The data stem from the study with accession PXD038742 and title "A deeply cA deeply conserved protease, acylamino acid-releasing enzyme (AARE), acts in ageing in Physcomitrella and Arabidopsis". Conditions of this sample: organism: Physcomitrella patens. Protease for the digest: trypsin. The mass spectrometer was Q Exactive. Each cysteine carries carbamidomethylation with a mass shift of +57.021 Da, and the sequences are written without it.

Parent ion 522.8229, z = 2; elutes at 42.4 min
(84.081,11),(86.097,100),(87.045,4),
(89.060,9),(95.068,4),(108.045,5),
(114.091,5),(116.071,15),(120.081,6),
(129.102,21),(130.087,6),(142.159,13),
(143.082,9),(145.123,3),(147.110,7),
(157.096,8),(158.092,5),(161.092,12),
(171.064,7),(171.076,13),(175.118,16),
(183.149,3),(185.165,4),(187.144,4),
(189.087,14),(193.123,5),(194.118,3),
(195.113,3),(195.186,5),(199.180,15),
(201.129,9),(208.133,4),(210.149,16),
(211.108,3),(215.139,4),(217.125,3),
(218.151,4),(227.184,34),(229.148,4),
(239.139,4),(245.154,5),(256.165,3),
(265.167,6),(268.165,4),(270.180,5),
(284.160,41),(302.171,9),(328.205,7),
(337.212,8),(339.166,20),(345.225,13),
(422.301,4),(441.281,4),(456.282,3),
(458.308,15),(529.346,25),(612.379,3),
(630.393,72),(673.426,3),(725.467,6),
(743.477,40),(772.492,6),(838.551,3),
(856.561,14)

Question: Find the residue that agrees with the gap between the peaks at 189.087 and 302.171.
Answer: gap=113.084; residue=leucine or isoleucine (L/I); residue mass=113.084

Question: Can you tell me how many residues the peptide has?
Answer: It has 10 residues.

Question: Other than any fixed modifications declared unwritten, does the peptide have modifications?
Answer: Nope.

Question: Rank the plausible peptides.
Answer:
  STLLTAIGLR: 0.99

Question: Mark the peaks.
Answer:
ion	m/z
Imm-L/I	86.10
y_1-NH3	158.09
a_2	161.09
b_2-H2O	171.08
y_1	175.12
int TL-CO	187.14
b_2	189.09
int TL	215.14
b_3-H2O	284.16
b_3	302.17
y_3	345.23
y_4-NH3	441.28
y_4	458.31
y_5	529.35
y_6-H2O	612.38
y_6	630.39
y_7-H2O	725.47
y_7	743.48
y_8-H2O	838.55
y_8	856.56

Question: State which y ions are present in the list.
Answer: y1, y3, y4, y5, y6, y7 and y8.

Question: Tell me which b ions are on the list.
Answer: b2 and b3.

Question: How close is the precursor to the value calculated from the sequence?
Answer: Using the theoretical m/z of 522.8242, one obtains an error of -2.5 ppm.

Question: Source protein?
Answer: ABC transporter domain-containing protein (LOC112282339, A9TM80, Physcomitrium patens), residues 112 to 121; number of other genes with the same peptide: 2.